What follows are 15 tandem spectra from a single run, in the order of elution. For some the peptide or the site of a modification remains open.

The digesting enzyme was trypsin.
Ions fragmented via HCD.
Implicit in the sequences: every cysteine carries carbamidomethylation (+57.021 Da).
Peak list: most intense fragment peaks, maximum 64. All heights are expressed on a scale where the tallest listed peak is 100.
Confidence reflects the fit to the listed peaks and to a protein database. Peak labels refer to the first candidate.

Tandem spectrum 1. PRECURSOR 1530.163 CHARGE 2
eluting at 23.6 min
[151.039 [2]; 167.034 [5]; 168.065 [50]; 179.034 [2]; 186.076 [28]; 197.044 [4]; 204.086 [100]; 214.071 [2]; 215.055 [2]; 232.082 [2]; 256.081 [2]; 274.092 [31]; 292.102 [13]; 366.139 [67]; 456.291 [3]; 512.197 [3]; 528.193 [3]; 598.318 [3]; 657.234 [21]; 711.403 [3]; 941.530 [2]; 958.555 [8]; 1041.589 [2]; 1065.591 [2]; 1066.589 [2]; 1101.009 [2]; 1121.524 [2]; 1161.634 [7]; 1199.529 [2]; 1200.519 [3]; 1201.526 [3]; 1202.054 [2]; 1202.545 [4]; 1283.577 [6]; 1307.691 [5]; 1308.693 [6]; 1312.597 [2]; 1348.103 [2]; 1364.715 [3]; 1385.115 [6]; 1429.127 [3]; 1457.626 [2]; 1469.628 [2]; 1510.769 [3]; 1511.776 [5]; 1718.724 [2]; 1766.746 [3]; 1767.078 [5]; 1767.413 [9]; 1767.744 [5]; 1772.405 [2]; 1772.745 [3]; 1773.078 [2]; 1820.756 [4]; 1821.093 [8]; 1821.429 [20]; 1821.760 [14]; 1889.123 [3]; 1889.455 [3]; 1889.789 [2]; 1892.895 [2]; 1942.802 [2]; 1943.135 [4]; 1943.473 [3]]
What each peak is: ox HexNAc (204.086) | ox HexHexNAc (366.139) | ox HexNAc-2H2O (168.065) | ox NeuAc-H2O (274.092) | ox HexNAc-H2O (186.076) | ox HexHexNAcNeuAc (657.234) | ox NeuAc (292.102) | Y0 (958.555) | Y1 (1161.634) | Y1+Fuc isotope (1308.693) | Y1+Fuc (1307.691) | Y2+Fuc isotope (1511.776) | Y2+Fuc (1510.769) | ox Hex2HexNAc (528.193) | ox HexHexNAcFuc (512.197) | b7 (711.403) | Y2 (1364.715) | b6 (598.318)
Call: TPLTAN[Glycan:HexNAc5Hex4Fuc1NeuAc1]ITK
Match confidence: 90%
Formula: C123H207N17O71; Theoretical neutral mass: 3058.3110 Da; Bond coverage: 2 of 8; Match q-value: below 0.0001; Order not shown by the fragments: T1-N6, T8-K9

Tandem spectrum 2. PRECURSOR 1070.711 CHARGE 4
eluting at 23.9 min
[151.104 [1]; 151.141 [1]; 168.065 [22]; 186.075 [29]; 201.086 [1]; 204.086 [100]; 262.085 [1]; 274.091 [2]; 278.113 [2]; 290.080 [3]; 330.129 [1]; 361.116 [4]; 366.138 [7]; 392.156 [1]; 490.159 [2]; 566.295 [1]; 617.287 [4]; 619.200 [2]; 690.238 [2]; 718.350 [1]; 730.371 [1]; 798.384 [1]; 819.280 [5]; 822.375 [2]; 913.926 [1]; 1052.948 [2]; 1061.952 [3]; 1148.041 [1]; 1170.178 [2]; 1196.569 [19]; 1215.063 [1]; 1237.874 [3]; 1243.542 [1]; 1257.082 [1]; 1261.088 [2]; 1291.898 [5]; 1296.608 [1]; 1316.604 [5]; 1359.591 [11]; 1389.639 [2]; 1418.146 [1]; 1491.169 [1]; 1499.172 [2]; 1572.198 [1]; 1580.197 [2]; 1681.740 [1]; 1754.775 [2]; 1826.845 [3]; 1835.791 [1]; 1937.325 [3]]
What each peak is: no ion series assigned
Call: none found

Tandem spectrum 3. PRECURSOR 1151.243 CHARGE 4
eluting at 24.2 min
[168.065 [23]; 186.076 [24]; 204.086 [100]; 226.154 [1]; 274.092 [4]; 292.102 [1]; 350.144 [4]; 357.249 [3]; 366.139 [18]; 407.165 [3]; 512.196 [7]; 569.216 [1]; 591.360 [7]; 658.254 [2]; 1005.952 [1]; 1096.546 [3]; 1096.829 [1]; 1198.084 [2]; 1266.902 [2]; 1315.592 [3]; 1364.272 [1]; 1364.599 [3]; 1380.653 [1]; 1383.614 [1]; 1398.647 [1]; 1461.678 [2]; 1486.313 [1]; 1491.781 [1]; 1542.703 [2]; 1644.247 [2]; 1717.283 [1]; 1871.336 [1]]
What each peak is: no ion series assigned
Call: unknown

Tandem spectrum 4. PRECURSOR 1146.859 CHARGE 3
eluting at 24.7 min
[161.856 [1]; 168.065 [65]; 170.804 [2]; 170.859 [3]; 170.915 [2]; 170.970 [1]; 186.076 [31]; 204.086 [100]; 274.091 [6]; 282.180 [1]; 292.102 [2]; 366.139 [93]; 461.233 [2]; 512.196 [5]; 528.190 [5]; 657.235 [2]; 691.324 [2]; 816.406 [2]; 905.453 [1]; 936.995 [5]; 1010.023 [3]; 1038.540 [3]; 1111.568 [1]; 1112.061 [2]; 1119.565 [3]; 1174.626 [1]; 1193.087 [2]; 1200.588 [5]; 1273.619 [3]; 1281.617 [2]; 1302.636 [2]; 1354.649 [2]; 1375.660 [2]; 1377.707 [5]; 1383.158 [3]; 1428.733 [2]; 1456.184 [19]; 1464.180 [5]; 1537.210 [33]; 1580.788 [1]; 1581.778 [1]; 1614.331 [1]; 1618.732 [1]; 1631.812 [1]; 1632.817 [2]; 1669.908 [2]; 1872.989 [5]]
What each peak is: ox HexNAc (204.086) | ox HexHexNAc (366.139) | ox HexNAc-2H2O (168.065) | ox HexNAc-H2O (186.076) | Y1^2+ (936.995) | ox HexHexNAcFuc (512.196) | Y1 (1872.989) | Y4^2+ (1200.588) | ox Hex2HexNAc (528.190) | Y2^2+ (1038.540) | Y3^2+ (1119.565) | Y1+Fuc^2+ (1010.023) | Y0 (1669.908) | y6 (691.324) | y13 (1428.733) | Y2+Fuc^2+ isotope (1112.061) | Y5^2+ (1281.617) | y4 (461.233) | Y2+Fuc^2+ (1111.568) | IPA internal (282.180) | y8 (905.453)
Call: KIPAINQTITEANEK plus an N-glycan near 1769 Da; its composition is open
Match confidence: 90%

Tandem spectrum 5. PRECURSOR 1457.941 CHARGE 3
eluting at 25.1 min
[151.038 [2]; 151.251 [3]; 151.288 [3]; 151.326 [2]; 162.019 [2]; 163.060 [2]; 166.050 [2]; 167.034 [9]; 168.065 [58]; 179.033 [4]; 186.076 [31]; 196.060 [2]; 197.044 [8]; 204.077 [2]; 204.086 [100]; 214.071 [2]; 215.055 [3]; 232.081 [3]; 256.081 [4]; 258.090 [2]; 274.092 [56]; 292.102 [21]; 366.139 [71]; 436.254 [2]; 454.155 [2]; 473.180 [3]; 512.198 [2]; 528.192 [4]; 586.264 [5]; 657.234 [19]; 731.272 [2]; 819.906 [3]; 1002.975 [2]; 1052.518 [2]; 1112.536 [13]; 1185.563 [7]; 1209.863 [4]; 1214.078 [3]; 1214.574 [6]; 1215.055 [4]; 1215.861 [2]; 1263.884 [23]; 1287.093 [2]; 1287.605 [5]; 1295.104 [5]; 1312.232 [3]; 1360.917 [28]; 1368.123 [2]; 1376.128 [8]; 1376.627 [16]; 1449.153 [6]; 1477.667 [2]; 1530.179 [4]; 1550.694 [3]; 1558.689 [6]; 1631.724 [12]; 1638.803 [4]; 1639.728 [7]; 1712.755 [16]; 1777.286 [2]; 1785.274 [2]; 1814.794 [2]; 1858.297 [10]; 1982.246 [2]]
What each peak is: no ion series assigned
Call: no reliable match

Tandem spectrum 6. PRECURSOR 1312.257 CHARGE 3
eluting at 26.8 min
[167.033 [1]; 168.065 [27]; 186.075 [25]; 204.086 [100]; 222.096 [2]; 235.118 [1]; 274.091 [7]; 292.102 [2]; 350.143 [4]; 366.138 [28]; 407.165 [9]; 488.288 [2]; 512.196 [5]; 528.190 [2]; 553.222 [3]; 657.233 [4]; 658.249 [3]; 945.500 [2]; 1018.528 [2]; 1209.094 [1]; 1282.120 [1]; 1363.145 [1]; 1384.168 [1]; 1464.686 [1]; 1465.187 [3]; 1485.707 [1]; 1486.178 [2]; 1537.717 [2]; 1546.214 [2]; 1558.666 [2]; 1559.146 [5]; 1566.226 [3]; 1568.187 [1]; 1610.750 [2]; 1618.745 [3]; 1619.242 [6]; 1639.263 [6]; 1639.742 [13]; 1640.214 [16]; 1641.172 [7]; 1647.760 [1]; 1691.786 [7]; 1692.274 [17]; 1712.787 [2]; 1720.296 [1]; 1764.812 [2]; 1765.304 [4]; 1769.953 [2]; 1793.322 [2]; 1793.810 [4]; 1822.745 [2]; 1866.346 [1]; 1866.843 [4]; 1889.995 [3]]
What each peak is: no ion series assigned
Call: unidentified

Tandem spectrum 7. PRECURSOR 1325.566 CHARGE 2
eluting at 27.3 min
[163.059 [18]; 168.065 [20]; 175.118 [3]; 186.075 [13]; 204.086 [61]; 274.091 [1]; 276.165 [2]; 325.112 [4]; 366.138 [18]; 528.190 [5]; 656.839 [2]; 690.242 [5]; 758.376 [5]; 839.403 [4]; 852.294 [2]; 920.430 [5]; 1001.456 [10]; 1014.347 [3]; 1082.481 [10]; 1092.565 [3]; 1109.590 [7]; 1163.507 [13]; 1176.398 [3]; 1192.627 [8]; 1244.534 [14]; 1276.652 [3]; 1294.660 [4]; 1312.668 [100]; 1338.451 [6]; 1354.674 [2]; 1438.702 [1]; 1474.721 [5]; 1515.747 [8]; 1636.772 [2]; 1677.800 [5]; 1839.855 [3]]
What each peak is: Y1 (1312.668) | ox HexNAc (204.086) | ox HexNAc-2H2O (168.065) | ox HexHexNAc (366.138) | ox HexNAc-H2O (186.075) | Y5^2+ (1001.456) | Y2 (1515.747) | Y0 (1109.590) | Y3 (1677.800) | Y2^2+ (758.376) | ox Hex2HexNAc (528.190) | Y4^2+ (920.430) | Y3^2+ (839.403) | y1 (175.118) | Y4 (1839.855) | y2 (276.165) | Y1^2+ (656.839)
Call: GSLSYLN[Glycan:HexNAc2Hex7]VTR
Match confidence: 90%
Formula: C106H176N16O61; Theoretical neutral mass: 2649.1162 Da; Bond coverage: 2 of 9; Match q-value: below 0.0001; Order not shown by the fragments: G1-V8

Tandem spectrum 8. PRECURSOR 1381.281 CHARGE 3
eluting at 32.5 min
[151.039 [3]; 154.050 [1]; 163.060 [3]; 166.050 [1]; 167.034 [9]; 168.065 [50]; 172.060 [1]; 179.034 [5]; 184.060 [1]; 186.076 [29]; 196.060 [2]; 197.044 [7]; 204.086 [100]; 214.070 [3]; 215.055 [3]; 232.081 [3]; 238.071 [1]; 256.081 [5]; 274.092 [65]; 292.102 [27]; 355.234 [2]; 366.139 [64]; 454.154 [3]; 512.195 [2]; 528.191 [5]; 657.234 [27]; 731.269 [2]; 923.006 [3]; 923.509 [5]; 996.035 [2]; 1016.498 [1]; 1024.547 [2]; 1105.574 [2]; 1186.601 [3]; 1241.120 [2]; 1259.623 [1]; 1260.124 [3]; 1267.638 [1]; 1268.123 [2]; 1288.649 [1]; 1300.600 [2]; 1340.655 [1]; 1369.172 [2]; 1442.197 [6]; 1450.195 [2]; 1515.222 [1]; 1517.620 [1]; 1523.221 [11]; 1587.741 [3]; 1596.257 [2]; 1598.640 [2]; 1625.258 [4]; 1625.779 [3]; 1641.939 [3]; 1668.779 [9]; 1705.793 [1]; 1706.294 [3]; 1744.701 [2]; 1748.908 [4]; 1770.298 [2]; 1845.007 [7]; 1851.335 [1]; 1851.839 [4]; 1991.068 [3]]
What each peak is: no ion series assigned
Call: no peptide assigned

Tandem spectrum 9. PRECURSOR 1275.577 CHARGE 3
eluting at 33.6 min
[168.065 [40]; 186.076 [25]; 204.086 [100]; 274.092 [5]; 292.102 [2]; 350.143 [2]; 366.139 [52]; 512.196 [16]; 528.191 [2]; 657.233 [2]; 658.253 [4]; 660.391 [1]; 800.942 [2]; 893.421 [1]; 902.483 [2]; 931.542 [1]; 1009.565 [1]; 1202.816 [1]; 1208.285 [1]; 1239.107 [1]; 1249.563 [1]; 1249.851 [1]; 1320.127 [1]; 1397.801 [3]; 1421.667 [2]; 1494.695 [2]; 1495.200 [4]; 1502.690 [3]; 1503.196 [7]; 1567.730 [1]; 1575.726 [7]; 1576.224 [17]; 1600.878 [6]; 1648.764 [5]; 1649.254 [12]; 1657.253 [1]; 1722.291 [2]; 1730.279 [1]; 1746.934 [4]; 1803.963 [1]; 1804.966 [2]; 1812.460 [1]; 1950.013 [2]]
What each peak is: no ion series assigned
Call: no reliable match

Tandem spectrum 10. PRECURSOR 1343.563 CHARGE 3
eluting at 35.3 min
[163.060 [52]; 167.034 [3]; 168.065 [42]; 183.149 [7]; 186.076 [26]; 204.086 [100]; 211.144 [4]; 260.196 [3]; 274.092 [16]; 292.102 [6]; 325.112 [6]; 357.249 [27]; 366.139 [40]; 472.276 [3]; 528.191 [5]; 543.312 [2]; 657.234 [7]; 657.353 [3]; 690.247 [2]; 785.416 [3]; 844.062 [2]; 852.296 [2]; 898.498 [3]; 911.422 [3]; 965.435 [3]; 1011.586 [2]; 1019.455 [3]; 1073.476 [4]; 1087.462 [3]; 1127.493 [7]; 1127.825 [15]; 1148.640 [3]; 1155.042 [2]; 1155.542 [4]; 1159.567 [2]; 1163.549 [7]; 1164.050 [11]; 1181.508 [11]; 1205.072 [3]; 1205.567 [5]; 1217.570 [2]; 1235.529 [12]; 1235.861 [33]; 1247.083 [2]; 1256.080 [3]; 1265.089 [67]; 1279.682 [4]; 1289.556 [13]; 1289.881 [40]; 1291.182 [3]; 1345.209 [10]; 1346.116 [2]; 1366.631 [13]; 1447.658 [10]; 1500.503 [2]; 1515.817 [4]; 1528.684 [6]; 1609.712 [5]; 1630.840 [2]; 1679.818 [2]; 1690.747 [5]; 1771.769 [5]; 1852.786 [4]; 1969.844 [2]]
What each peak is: ox HexNAc (204.086) | Y1^2+ (1265.089) | ox HexNAc-2H2O (168.065) | ox HexHexNAc (366.139) | y3 (357.249) | ox HexNAc-H2O (186.076) | Y2^2+ (1366.631) | Y0^2+ isotope (1164.050) | Y3^2+ (1447.658) | Y0^2+ (1163.549) | PL-28 internal (183.149) | Y4^2+ (1528.684) | ox Hex2HexNAc (528.191) | Y5^2+ (1609.712) | y11 (1279.682) | y13 (1515.817) | Y5^3+ (1073.476) | PL internal (211.144) | y2 (260.196) | y10 (1148.640) | Y4^3+ (1019.455) | y8 (898.498) | Y2^3+ (911.422) | y6 (657.353) | Y3^3+ (965.435) | y7 (785.416) | y4 (472.276) | y14 (1630.840) | y9 (1011.586) | y5 (543.312) | b17 (1969.844)
Call: YGNMTEDHVMHLLQNADPLK, glycosylated (about 1703 Da of glycan, composition uncertain)
Match confidence: 90%

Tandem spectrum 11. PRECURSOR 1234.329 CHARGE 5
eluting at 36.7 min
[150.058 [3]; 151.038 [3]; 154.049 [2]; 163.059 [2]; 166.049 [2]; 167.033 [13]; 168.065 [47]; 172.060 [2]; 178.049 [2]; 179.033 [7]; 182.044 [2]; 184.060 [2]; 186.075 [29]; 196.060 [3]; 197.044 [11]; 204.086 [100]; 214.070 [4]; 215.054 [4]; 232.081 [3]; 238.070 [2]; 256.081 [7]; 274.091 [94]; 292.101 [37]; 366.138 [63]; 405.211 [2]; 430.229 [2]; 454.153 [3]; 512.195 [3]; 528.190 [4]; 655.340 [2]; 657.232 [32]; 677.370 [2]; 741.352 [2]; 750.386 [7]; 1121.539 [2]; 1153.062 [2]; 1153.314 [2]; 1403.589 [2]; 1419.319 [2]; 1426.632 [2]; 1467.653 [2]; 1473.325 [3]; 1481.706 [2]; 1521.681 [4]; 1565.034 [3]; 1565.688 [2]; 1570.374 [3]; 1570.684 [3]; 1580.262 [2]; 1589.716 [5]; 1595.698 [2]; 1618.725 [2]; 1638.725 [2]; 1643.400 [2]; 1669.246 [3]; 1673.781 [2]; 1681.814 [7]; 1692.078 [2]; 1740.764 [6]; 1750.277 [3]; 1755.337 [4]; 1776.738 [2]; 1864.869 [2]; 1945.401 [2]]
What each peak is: no ion series assigned
Call: unassigned

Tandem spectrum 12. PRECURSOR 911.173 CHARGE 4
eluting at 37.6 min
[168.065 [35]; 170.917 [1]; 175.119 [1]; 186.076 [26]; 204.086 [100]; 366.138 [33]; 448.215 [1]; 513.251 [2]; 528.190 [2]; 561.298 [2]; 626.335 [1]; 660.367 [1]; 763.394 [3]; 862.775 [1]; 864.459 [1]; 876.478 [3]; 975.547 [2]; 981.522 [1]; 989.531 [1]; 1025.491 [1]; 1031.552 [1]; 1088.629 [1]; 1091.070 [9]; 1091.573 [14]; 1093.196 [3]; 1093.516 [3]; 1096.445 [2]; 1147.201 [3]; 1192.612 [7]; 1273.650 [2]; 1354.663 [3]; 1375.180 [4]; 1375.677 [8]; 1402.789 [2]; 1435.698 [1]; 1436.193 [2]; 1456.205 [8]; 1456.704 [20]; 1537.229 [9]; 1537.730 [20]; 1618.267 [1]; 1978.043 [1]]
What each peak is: ox HexNAc (204.086) | ox HexNAc-2H2O (168.065) | ox HexHexNAc (366.138) | ox HexNAc-H2O (186.076) | Y1^2+ isotope (1091.573) | Y1^2+ (1091.070) | Y2^2+ (1192.612) | y7 (876.478) | y6 (763.394) | Y4^2+ (1354.663) | Y5^2+ isotope (1436.193) | y12 (1402.789) | y4 (513.251) | y8 (975.547) | ox Hex2HexNAc (528.190) | y1 (175.119) | y5 (626.335) | Y0 (1978.043) | Y0^2+ (989.531) | y9 (1088.629) | Y5^2+ (1435.698)
Call: NSFN[Glycan:HexNAc5Hex4]ISNLLVLHLSHNR
Match confidence: 90%
Formula: C151H245N33O70; Theoretical neutral mass: 3640.6626 Da; Bond coverage: 8 of 16; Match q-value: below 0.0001; Order not shown by the fragments: N1-I5, S6-L8, S14-N16

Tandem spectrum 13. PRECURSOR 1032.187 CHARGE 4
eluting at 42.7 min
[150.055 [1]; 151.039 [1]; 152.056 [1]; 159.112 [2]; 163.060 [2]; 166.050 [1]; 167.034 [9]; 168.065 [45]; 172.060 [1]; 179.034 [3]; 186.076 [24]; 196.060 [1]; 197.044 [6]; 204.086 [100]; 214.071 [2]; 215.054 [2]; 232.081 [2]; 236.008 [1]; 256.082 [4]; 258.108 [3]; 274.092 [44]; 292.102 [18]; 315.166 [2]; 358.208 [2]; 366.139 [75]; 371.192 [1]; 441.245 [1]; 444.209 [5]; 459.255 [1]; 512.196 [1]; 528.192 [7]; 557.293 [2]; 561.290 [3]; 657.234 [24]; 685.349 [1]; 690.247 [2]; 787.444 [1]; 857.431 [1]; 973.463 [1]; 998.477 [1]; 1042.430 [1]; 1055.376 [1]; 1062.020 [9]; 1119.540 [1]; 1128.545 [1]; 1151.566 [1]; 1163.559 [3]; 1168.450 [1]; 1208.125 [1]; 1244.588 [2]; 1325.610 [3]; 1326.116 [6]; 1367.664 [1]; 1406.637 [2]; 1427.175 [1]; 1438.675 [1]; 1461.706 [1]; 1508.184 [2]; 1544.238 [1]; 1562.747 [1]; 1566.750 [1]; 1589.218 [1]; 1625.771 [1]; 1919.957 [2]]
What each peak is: ox HexNAc (204.086) | ox HexHexNAc (366.139) | ox HexNAc-2H2O (168.065) | ox NeuAc-H2O (274.092) | ox HexHexNAcNeuAc (657.234) | ox HexNAc-H2O (186.076) | ox NeuAc (292.102) | Y1^2+ (1062.020) | ox Hex2HexNAc (528.192) | Y4^2+ isotope (1326.116) | b4 (444.209) | Y4^2+ (1325.610) | QE internal (258.108) | Y2^2+ (1163.559) | Y3^2+ (1244.588) | y3 (358.208) | b5 (557.293) | b3 (315.166) | Y0 (1919.957) | a2 (159.112) | Y5^2+ (1406.637) | b12 (1461.706) | b8 (857.431) | b6 (685.349) | b10 (1151.566) | ox HexHexNAcFuc (512.196) | b13 (1562.747) | QEI internal (371.192) | y4 (459.255) | y4-18 (441.245)
Call: SVQEIQATFFYFTPNK, glycosylated (about 2206 Da of glycan, composition uncertain)
Match confidence: 90%

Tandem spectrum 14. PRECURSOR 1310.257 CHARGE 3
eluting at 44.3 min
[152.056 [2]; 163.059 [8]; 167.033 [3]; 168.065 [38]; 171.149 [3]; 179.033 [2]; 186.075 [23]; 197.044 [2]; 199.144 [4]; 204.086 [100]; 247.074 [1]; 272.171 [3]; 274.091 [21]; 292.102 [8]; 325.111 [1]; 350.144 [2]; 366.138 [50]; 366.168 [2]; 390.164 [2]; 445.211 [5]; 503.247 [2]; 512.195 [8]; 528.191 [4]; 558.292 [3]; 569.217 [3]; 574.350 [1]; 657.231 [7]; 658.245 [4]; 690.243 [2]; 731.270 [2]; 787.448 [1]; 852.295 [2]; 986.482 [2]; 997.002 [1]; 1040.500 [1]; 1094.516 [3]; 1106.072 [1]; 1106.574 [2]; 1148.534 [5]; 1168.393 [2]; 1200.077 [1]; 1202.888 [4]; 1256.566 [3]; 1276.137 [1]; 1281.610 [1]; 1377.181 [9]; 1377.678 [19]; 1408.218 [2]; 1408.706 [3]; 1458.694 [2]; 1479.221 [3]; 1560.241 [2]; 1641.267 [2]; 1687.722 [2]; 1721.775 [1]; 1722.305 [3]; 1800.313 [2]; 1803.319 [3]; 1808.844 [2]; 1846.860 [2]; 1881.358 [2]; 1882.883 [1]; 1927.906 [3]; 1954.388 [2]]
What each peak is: no ion series assigned
Call: not identified

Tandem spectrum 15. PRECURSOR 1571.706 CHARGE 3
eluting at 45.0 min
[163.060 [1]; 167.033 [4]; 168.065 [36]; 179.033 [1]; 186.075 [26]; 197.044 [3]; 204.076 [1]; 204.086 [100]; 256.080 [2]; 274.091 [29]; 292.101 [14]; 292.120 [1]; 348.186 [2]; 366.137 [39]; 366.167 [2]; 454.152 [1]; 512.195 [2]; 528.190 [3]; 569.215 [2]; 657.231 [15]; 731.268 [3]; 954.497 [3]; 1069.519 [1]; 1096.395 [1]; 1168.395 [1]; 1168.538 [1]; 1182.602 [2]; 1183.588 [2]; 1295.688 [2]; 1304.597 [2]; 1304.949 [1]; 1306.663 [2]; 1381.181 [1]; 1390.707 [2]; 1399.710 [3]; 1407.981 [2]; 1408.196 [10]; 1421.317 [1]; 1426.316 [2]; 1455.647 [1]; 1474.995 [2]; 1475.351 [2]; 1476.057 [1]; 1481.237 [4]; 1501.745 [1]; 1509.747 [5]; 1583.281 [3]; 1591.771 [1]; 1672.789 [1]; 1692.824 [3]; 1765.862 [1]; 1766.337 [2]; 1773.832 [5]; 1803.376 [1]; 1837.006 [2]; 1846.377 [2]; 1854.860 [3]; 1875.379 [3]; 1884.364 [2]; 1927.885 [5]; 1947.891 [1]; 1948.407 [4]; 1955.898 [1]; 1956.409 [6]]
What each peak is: ox HexNAc (204.086) | ox HexHexNAc (366.137) | ox HexNAc-2H2O (168.065) | ox NeuAc-H2O (274.091) | ox HexNAc-H2O (186.075) | ox HexHexNAcNeuAc (657.231) | ox NeuAc (292.101) | Y1^2+ (1408.196) | Y2^2+ (1509.747) | Y1+Fuc^2+ (1481.237) | ox Hex2HexNAc (528.190) | y8 (954.497) | ox HexHexNAcFuc (512.195) | y11 (1295.688) | y10 (1182.602) | Y0^2+ (1306.663) | y3 (348.186) | y9 (1069.519)
Call: AFEN[Glycan:HexNAc5Hex4Fuc1NeuAc1]VTDLQWLILDHNLLENSK
Match confidence: 90%
Formula: C199H314N36O94; Theoretical neutral mass: 4712.0897 Da; Bond coverage: 5 of 21; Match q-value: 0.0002; Order not shown by the fragments: A1-L11, H15-E19, N20-K22